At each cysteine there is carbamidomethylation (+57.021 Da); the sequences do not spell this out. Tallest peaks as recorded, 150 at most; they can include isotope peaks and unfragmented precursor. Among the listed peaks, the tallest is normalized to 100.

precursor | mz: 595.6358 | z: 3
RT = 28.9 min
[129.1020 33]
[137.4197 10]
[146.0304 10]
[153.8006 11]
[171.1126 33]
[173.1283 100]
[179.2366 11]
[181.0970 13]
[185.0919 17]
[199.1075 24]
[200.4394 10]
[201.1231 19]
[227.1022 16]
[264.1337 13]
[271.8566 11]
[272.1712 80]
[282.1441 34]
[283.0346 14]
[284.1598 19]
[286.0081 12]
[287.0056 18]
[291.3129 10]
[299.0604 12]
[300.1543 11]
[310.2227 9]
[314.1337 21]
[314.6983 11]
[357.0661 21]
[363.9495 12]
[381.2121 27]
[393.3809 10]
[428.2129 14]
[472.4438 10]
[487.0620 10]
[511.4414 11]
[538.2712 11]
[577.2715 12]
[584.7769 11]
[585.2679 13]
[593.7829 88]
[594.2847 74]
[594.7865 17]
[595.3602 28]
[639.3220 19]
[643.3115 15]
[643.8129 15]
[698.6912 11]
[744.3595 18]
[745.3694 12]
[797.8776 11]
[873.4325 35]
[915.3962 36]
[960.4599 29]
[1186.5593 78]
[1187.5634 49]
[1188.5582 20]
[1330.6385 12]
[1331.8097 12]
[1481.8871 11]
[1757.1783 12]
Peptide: SLPTTVPESPHTHEPR
Confidence: high
Modifications: none; Molecular formula: C77H121N23O26; Monoisotopic mass: 1783.8853 Da; Bond coverage: 9 of 15; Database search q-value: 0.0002; From protein: La ribonucleoprotein 1B (larp1b, A0A671XEP1); Location: 756-771; Organism: Sparus aurata; Stretches of unproven order: S1-L2, P7-E8, P10-H11, H13-E14, P15-R16
Matched peaks: {"272.1712": "y(2)", "538.2712": "y(4)", "639.3220": "y(5)", "873.4325": "y(7)", "960.4599": "y(8)", "1186.5593": "y(10)", "593.7829": "y(10)++", "643.3115": "y(11)++", "744.3595": "y(13)++", "201.1231": "b(2)", "428.2129": "y(7)-H2O++", "584.7769": "y(10)-H2O++", "585.2679": "y(10)-NH3++", "381.2121": "b(4)-H2O", "173.1283": "a(2)", "171.1126": "internal-PT-CO", "181.0970": "internal-PT-H2O", "185.0919": "internal-SP", "199.1075": "internal-PT", "227.1022": "internal-PE", "282.1441": "internal-PTT-H2O", "300.1543": "internal-PTT", "314.1337": "internal-PES", "594.2847": "y(10)++ 13C", "594.7865": "y(10)++ 13C2", "643.8129": "y(11)++ 13C", "1187.5634": "y(10) 13C", "1188.5582": "y(10) 13C2"}

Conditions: This sample is of Sparus aurata origin. Proteolysis: trypsin. The instrument used was Q Exactive.